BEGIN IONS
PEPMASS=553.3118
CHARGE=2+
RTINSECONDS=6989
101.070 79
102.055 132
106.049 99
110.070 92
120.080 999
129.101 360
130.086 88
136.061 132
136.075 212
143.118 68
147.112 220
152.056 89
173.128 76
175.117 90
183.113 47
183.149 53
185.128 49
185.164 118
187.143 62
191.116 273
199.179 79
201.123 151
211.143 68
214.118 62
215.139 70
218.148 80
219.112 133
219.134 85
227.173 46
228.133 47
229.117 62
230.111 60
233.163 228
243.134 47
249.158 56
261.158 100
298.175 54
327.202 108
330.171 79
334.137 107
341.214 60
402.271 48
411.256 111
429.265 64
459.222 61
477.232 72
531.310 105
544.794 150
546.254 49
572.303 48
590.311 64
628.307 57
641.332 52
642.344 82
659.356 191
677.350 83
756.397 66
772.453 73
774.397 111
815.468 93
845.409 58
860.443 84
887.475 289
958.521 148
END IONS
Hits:
#1 IFDTISPLLS	very strong, 99%
PTMs: none | Calculated mass: 1104.6067 Da | Mass error: +2.1 ppm | Share of listed intensity explained: 39% | Bond coverage: 7 of 9 | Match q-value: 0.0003 | Neutral mass: 1104.609 Da | Residues whose order the peaks leave open: I1-F2, D3-T4
Peak identities:
y1	106.049
y2	219.134
y4	429.265
b2	261.158
b4	477.232
b5	590.311
b6	677.350
b7	774.397
b8	887.475
y2-H2O	201.123
y4-H2O	411.256
b4-H2O	459.222
b5-H2O	572.303
b7-H2O	756.397
a2	233.163
precursor-NH3++	544.794
internal ISP	298.175
imm. F	120.080

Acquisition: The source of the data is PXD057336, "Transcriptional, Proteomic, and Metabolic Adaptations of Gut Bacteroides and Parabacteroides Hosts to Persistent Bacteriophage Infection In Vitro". Protease for the digest: trypsin. For these measurements the instrument was Orbitrap Exploris 480 and fragmentation was done by HCD.